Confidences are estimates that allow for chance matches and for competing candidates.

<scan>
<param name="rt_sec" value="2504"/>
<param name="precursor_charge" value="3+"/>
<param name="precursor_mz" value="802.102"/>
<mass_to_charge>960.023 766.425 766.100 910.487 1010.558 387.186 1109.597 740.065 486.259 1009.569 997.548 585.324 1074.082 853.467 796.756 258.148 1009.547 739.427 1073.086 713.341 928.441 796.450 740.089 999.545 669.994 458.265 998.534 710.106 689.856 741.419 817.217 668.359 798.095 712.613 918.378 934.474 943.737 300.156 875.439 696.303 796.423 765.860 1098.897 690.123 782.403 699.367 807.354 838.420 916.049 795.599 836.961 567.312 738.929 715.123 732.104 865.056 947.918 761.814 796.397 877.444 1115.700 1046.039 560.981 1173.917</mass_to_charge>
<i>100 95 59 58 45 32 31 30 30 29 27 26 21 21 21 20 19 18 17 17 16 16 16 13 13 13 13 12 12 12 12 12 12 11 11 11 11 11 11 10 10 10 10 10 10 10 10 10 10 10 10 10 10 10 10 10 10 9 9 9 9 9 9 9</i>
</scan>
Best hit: SVAEVVNNDPM[+15.9949]VGSKLKVIFLE, probable
Mods: oxidation on M11 | Monoisotopic mass: 2403.2719 Da | Share of listed intensity explained: 44% | Cleavages seen: 8 of 21 | Residues the ladder does not order: S1-V2, P10-E22
Peak labels:
- b3, 258.148
- int VAE, 300.156
- b4, 387.186
- a5, 458.265
- b5, 486.259
- b6-H2O, 567.312
- b6, 585.324
- b7, 699.367
- y13++, 738.929
- y20+++, 740.065
- b8-NH3, 796.397
- parent-NH3+++, 796.423
- y14++, 796.450
- parent-NH3+++ isotope, 796.756
- y15++, 853.467
- y16++, 910.487
- b9, 928.441
- y17++, 960.023
- y18++, 1009.547
- y19++, 1074.082
- y20++, 1109.597
- y10-H2O, 1115.700

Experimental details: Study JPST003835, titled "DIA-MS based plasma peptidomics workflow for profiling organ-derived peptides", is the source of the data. Sampled organism(s): Mus musculus. Which protease was used? None; the peptides were measured undigested. For these measurements the instrument was timsTOF HT.